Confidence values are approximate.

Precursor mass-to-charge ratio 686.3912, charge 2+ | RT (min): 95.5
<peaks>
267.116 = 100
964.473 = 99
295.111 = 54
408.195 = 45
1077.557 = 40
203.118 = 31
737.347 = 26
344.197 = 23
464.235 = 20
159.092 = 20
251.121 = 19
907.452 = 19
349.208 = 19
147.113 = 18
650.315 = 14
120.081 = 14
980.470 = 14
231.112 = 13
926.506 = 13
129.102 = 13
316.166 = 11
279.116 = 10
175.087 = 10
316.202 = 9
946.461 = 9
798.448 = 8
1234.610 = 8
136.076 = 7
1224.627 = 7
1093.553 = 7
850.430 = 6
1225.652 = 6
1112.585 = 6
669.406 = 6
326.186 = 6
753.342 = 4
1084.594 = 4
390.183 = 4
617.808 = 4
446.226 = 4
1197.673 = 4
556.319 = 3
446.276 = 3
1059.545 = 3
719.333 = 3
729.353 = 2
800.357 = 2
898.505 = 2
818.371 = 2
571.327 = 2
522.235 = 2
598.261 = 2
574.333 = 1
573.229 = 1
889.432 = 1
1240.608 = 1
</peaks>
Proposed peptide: RGTAGLLEQWLK
Confidence: 90%
Modifications: none
Calculated monoisotopic mass: 1370.7670 Da
Precursor mass error: +0.6 ppm
Bond coverage: 6 of 11
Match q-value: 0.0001
Source protein: Abasic site processing protein HMCES (HMCES, Q96FZ2)
Protein positions: 328-339
Annotated peaks: {"y1-H2O": 129.102, "y1": 147.113, "imm W": 159.092, "y3": 446.276, "b6": 556.319, "y4": 574.333, "b7": 669.406, "b8": 798.448, "a9": 898.505, "b9": 926.506, "a10": 1084.594, "b10": 1112.585, "y11-H2O": 1197.673}

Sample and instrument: Organism: Homo sapiens. Experimental condition: strain: MDA-MB-231; material: cell lysate; extract: RNA pull-down with biotinylated antisense probe, on-bead tryptic digest. Protease: trypsin. Instrument used: Orbitrap Exploris 480. Fragmentation used: HCD.